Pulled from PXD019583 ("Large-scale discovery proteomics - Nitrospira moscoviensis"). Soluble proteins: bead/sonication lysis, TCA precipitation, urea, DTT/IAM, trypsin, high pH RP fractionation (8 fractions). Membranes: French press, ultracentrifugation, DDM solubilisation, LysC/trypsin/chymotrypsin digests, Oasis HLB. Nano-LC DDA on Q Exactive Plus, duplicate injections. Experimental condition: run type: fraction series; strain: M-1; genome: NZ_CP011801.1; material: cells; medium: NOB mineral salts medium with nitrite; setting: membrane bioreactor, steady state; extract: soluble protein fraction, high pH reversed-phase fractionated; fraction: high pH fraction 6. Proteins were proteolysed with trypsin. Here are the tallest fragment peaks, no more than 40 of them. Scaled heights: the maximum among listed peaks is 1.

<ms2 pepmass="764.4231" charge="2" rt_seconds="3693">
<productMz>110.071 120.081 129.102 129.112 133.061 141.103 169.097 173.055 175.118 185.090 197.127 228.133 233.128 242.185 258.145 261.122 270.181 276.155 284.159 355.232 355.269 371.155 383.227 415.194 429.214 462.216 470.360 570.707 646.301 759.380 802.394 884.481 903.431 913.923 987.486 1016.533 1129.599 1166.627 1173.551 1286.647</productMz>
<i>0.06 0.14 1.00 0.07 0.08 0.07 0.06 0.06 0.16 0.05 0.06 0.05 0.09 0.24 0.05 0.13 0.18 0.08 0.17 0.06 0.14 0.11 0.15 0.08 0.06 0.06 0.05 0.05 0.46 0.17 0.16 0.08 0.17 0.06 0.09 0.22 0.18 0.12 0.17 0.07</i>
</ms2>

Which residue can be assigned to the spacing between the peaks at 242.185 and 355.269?
The residue mass of leucine or isoleucine (L/I) is 113.084, which matches the gap of 113.084.

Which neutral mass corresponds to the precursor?
1526.832 Da [(m/z − 1.00728) × 2].

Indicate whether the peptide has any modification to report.
No, there is none to report.

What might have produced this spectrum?
IKIWEVLPSGEEK (99%)

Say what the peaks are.
129.102 [y1-H2O], 242.185 [b2], 258.145 [y2-H2O], 276.155 [y2], 355.269 [b3], 371.155 [int PSGE], 415.194 [int WEV], 462.216 [y4], 646.301 [y6], 759.380 [y7], 987.486 [y9], 1173.551 [y10], 1286.647 [y11]